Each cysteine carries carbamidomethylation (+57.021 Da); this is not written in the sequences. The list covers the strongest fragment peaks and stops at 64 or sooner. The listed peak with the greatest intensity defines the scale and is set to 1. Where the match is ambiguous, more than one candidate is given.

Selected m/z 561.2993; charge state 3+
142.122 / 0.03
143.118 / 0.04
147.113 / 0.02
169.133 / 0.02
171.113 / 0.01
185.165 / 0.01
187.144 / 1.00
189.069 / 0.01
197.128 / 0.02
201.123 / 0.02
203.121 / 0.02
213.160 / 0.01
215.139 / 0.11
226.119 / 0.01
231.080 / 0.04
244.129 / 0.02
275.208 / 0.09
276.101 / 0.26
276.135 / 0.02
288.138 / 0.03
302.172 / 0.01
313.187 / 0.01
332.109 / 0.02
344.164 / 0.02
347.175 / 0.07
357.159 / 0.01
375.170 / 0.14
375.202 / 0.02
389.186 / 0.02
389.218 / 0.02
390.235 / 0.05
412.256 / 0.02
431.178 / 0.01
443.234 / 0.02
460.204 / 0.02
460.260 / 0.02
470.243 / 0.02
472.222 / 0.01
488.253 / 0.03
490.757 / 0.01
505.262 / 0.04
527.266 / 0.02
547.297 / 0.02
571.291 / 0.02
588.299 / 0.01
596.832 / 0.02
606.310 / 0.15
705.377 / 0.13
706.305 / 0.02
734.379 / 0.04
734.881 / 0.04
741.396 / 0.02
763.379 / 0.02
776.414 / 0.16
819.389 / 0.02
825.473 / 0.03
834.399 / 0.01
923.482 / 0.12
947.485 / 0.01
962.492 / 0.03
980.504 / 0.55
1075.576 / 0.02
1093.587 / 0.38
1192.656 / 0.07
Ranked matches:
1. TISGMVLGFAVTDDKK, 99%
Molecular formula: C74H124N18O24S | Error: +0.2 ppm | Intensity explained: 89% | Bonds covered: 13 of 15 | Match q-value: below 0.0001 | Protein match: PKD domain containing protein (Fjoh_1410, A5FK25) | Position in protein: 279-294 | Species: Flavobacterium johnsoniae | Precursor neutral mass: 1680.876 Da | Residues the ladder does not order: T1-I2, G4-M5
Annotation:
ion	m/z
a_2	187.144
y_9	980.504
y_10	1093.587
SGM internal	276.101
y_7	776.414
y_5	606.310
SGMV internal	375.170
y_6	705.377
y_8	923.482
b_2	215.139
y_2	275.208
y_11	1192.656
y_3	390.235
y_14^2+i	734.881
y_4	505.262
y_14^2	734.379
LG-28 internal	143.118
y_9-18	962.492
GMV internal	288.138
b_6-18	571.291
y_4-18^2	244.129
y_10^2	547.297
y_10-18	1075.576
GFA internal	276.135
TDDK internal	460.204
ISGM internal	389.186
b_2-18	197.128
b_8-18	741.396
y_1	147.113
TDD internal	332.109
LGFA internal	389.218
GFAV internal	375.202
y_11^2	596.832
IS internal	201.123
LG internal	171.113
y_5-18	588.299
VL-28 internal	185.165
GM internal	189.069
VL internal	213.160
y_9^2	490.757
b_5-18	472.222
VTDD internal	431.178
b_3	302.172

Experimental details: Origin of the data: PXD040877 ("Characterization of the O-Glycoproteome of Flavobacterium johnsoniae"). This sample is of Flavobacterium johnsoniae UW101 origin. The sample: strain: UW101; extract: SDS-PAGE gel bands, trypsin digest. The sample was digested using trypsin. Note that the instrument was Orbitrap Fusion Lumos.